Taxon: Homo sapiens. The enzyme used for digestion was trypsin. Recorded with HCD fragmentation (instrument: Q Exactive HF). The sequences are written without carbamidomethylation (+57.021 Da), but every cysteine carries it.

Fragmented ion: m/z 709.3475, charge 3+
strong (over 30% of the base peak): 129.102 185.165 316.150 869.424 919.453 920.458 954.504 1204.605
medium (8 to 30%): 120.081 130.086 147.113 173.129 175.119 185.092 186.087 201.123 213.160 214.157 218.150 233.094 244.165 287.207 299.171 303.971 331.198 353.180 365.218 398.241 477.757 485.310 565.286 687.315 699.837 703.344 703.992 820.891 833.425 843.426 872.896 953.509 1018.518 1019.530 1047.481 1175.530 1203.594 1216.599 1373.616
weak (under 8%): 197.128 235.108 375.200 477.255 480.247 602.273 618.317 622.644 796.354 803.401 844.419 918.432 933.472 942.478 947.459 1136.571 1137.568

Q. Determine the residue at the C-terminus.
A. Lysine (K).

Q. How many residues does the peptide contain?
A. Its length is 18 residues.

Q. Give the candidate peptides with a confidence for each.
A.
1) EMKPGFYHGHVSYLDFAK - almost certain

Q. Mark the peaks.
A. 129.102 is y1-H2O, 869.424 is y15++, 147.113 is y1, 703.344 is p-H2O+++, 201.123 is y2-NH3, 186.087 is b3-H2O++, 365.218 is y3, 120.081 is imm. F, 1047.481 is b9, 233.094 is a2, 843.426 is y7, 218.150 is y2, 820.891 is y14++, 130.086 is y1-NH3, 872.896 is b15-NH3++, 602.273 is internal-PGFYH, 235.108 is b4-NH3++, 480.247 is y4, 942.478 is y8, 933.472 is y16++, 622.644 is y16+++, 1137.568 is y10 13C, 1136.571 is y10
Likely interfering peptide: VLGQVSCELVSPK (2+, m/z 708.38): 213.160 is b2, 244.165 is y2, 331.198 is y3, 398.241 is b4, 919.453 is y8, 1018.518 is y9